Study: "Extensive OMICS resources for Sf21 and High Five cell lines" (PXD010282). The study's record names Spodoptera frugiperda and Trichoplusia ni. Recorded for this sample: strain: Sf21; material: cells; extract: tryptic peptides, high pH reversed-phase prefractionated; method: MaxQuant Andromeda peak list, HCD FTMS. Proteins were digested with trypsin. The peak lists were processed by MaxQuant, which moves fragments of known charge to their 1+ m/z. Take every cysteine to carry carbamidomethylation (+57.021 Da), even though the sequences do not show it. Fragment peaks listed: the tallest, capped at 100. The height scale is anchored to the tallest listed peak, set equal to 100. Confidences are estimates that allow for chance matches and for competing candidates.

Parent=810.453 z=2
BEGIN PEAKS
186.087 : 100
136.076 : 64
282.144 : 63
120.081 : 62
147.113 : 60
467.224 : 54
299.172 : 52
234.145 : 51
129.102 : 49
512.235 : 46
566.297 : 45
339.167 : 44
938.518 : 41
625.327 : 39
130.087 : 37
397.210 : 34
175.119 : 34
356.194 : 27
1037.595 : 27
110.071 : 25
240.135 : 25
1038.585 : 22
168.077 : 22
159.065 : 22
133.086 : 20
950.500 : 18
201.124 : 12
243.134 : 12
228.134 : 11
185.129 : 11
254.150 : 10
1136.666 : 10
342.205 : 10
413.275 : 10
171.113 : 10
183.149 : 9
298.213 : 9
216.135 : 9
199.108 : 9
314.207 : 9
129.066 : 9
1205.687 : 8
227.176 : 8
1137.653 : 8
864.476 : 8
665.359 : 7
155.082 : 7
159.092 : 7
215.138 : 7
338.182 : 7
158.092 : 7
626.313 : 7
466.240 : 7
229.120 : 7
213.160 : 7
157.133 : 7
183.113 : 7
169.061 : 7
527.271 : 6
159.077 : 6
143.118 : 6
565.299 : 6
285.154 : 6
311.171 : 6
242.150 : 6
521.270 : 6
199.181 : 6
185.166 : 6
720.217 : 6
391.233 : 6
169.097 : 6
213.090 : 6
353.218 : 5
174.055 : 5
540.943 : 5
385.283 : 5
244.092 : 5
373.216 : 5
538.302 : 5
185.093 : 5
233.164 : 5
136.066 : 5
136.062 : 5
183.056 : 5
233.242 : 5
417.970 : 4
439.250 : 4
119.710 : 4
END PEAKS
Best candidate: QGLGQVVSLILDYSK 0.99
Elemental formula: C73H122N18O23; Bonds covered: 11 of 14; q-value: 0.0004; Protein match: SFRICE_000469 (SFRICE_000469, A0A2H1V5D0); Residues: 200-214; Protein's organism: Spodoptera frugiperda; Neutral mass: 1618.891 Da; Stretches of unproven order: Q1-G2, S8-I10
Explained peaks: y1 +K = 147.11 | y2 +S = 234.15 | y3 +Y = 397.21 | y4 +D = 512.24 | y5 +L = 625.33 | y8 +SLI = 938.52 | y9 +V = 1037.60 | y10 +V = 1136.67 | b2 +QG = 186.09 | b3 +L = 299.17 | b4 +G = 356.19 | y1-H2O = 129.10 | y1-NH3 = 130.09 | y2-H2O = 216.14 | b2-H2O = 168.08 | b2-NH3 = 169.06 | b3-NH3 = 282.14 | b4-H2O = 338.18 | b4-NH3 = 339.17 | b5-H2O = 466.24 | b5-NH3 = 467.22 | b6-NH3 = 566.30 | b7-NH3 = 665.36 | b12-H2O = 1205.69 | a2 = 158.09 | int GL-CO = 143.12 | int GL = 171.11 | int SL-H2O = 183.11 | int LI-CO = 199.18 | int SL = 201.12 | int LI = 227.18 | int QV = 228.13 | int LD = 229.12 | int GQV = 285.15 | int SLI = 314.21 | int ILD = 342.21 | int VSLI = 413.28 | immonium Y = 136.08